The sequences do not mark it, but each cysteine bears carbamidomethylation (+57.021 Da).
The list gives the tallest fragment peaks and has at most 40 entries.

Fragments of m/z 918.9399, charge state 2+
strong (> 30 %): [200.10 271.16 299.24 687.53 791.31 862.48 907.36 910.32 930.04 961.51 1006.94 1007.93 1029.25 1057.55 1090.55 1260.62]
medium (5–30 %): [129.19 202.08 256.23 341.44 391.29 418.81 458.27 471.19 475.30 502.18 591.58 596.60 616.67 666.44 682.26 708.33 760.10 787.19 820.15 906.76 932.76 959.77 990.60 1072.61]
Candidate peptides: {"AAGVYDGIEVAGNQWMR": "very likely, 90%"}
PTMs: none
Formula: C80H121N23O25S
Calculated mass: 1835.8625 Da
Error: +1.5 ppm
Matched intensity: 40%
Bonds covered: 7 of 16
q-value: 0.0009
Protein: Nucleoside deaminase (KEC54_13805, A0AAX3WQL6)
Position in protein: 114-130
Neutral mass: 1835.865 Da
Residues whose order the peaks leave open: A1-G3, Y5-D6, G7-I8, G12-R17
Annotated peaks: 200.10 b3, 271.16 a4, 299.24 b4, 475.30 y3-NH3, 791.31 y6, 862.48 y7, 910.32 p-H2O^2, 961.51 y8, 1072.61 y9-H2O, 1090.55 y9, 1260.62 y11

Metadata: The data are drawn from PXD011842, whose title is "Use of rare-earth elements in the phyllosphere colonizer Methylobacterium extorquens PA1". Sampled organism(s): Methylorubrum extorquens PA1. The sample: strain: PA1; material: bacterial cells; setting: in planta (Arabidopsis thaliana phyllosphere). Peptides were generated by digestion with trypsin. Data were collected with HCD fragmentation on Orbitrap Fusion. Fragment tolerance: 0.5 m/z.